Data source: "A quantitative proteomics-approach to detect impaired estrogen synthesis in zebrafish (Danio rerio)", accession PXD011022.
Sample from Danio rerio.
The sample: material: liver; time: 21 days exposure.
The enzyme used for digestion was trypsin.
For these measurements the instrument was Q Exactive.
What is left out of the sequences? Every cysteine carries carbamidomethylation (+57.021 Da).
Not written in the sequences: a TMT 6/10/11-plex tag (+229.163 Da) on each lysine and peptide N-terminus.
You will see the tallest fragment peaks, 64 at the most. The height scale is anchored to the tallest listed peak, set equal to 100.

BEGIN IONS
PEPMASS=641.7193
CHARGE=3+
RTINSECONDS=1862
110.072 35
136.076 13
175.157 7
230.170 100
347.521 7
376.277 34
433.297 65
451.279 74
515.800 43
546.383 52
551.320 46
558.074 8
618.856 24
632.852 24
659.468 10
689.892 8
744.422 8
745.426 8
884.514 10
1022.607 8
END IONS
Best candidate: QKADEAYLIGK
Estimated confidence: 0.99
Modifications: only the fixed ones
Formula: C79[13C]12H150N17[15N]3O24
Theoretical neutral mass: 1922.1445 Da
Mass error: -4.4 ppm
Share of listed intensity explained: 80%
Backbone bonds with an ion: 7 of 10
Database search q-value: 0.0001
Source protein: Pyruvate carboxylase (pcxa, A0A0R4IFJ4)
Location: 80-90
Species: Danio rerio
Measured neutral mass: 1922.136 Da
Order taken from the database: Q1-D4
Fragment matches: immonium Y at 136.076, cleaved tag at 230.170, y1 at 376.277, y2 at 433.297, b4(2+) at 451.279, b5(2+) at 515.800, y3 at 546.383, b6(2+) at 551.320, b7(2+) at 632.852, y4 at 659.468, y7 at 1022.607